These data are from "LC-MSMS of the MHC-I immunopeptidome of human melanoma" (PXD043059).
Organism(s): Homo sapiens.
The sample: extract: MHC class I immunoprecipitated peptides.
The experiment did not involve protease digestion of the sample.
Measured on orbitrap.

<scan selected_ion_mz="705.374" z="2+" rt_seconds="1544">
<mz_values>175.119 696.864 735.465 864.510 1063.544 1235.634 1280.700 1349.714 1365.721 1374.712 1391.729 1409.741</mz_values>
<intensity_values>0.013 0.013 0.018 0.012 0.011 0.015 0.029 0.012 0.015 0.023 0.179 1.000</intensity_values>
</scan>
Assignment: ETVSEEKRIYR
P(correct): 90%
Modified residues: none
Matched intensity: 83%
Protein match: 2-oxoglutarate and iron-dependent oxygenase domain-containing protein 2 (OGFOD2, Q6N063)
Location: 131-141
Organism: Homo sapiens
Precursor neutral mass: 1408.733 Da
Residues the ladder does not order: T2-E5, K7-Y10
What each peak is: y1 175.12, p-NH3++ 696.86, y5 735.47, y6 864.51, y8-NH3 1063.54, b10 1235.63, y10 1280.70, p 1409.74